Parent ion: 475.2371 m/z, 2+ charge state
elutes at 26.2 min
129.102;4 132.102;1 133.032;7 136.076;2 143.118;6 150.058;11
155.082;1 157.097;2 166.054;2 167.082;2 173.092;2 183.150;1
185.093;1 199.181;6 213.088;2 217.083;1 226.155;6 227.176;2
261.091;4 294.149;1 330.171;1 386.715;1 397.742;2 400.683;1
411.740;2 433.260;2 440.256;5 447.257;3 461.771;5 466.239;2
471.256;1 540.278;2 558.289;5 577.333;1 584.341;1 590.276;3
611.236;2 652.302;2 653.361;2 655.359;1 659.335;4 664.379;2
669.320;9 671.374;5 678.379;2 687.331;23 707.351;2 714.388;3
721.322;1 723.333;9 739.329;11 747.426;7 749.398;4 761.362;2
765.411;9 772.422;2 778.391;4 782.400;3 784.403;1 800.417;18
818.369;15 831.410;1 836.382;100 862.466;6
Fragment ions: y1 +M at 150.06, y6 at 611.24, y7 +K at 739.33, y8 +P at 836.38, b6 at 584.34, b7 +S at 671.37, b8 +E at 800.42, y2-H2O at 261.09, y7-H2O at 721.32, y8-H2O at 818.37, b7-H2O at 653.36, b8-H2O at 782.40, a2 at 183.15, a8 at 772.42, internal SE at 217.08, internal PK at 226.16, internal PKTSG at 471.26, internal PKTSGS at 558.29
Best match: IPKTSGSEM
Conf.: high, 99%
Not ruled out: none
Molecular formula: C39H68N10O15S | Mass error: +1.1 ppm | Intensity explained: 54% | Taxon: Homo sapiens

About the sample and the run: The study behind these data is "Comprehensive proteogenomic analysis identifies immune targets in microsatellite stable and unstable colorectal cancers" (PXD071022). In terms of species, the sample is from Homo sapiens. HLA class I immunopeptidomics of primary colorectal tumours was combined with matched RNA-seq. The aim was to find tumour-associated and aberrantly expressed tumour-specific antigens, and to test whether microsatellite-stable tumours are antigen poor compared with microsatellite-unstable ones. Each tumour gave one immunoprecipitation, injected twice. The sample: material: primary tumor tissue (colon); clinical group: colorectal adenocarcinoma; extract: HLA class I peptides (W6/32 immunoprecipitation). The spectra come from peptides that were not subjected to protease digestion. Instrument of acquisition: Orbitrap Ascend.